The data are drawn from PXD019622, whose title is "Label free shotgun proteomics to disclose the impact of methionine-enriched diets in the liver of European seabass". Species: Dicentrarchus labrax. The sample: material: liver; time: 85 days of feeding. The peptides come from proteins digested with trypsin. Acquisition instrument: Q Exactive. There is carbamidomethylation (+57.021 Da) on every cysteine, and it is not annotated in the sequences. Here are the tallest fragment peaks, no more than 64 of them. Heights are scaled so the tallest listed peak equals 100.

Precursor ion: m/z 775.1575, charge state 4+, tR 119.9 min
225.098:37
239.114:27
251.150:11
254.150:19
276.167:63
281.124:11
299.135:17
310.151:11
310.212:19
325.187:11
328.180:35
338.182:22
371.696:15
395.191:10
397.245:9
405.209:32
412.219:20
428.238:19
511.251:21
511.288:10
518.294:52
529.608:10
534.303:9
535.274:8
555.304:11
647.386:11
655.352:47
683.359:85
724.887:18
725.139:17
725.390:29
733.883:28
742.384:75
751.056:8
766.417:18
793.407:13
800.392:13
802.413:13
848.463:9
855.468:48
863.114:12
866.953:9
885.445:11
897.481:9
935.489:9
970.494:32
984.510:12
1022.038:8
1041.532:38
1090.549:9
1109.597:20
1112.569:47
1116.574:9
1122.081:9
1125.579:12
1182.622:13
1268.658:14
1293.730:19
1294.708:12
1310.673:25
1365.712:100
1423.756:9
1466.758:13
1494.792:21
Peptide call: NSPLVSHLSLFDIAHTPGVAADLSHIETR, probability 99%
PTMs: none | Monoisotopic mass: 3096.5992 Da | Matched intensity: 88% | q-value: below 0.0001 | Protein match: Malate dehydrogenase (A0A8C4I617) | Organism: Dicentrarchus labrax | Observed mass: 3096.601 Da
Peak annotations: y13 at 1365.712, y13++ at 683.359, y6 at 742.384, y2 at 276.167, y4 at 518.294, y7 at 855.468, y5 at 655.352, y10 at 1112.569, y9 at 1041.532, int. SH at 225.098, y5++ at 328.180, y3 at 405.209, y8 at 970.494, y27++++ 2nd isotope at 725.390, y14++ at 733.883, int. HT at 239.114, b12 at 1310.673, int. SHL at 338.182, b14 at 1494.792, int. PGVAAD at 511.251, b4 at 412.219, int. PGV at 254.150, y7++ at 428.238, int. PLV at 310.212, y27++++ at 724.887, y27++++ isotope at 725.139, b3 at 299.135, y6++ at 371.696, y12 at 1268.658, y15++ at 802.413, y14 at 1466.758, y15-H2O++ at 793.407, y21++ at 1125.579, y24+++ at 863.114, int. HL at 251.150, int. AHT at 310.151, int. PLVSHL at 647.386, b3-H2O at 281.124, int. PGVA at 325.187, b4-NH3 at 395.191, b5 at 511.288, int. PLVSH at 534.303, b16++ at 866.953, b22++ at 1122.081, int. SPLV at 397.245, y21-H2O++ at 1116.574, b8 at 848.463, b9 at 935.489, b13 at 1423.756, y15+++ at 535.274